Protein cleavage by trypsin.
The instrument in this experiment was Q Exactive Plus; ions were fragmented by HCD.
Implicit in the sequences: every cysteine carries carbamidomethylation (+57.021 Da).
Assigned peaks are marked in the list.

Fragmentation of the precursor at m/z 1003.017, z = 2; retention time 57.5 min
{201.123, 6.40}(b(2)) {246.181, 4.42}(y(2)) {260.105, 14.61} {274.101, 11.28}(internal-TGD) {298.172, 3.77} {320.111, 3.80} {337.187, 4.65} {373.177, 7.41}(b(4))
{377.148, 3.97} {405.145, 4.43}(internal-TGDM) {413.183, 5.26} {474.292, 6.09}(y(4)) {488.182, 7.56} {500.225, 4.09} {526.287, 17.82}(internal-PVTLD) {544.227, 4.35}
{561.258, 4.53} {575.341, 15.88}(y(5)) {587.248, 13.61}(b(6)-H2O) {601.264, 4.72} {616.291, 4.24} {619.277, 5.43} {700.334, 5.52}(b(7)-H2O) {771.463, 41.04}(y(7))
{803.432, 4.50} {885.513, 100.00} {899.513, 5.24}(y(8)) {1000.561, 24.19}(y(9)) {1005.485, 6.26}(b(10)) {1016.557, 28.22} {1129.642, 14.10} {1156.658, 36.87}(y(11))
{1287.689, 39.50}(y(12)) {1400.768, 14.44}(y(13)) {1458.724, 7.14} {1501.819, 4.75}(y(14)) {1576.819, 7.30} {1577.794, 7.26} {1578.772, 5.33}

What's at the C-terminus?
K, lysine.

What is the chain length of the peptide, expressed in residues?
Peptide length = 19 residues.

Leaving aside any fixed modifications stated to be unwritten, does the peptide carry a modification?
The answer is no.

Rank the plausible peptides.
VTGDMTIMGVTQPVTLDVK (0.99)

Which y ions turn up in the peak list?
y2, y4, y5, y7, y8, y9, y11, y12, y13 and y14.

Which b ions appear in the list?
b2, b4 and b10.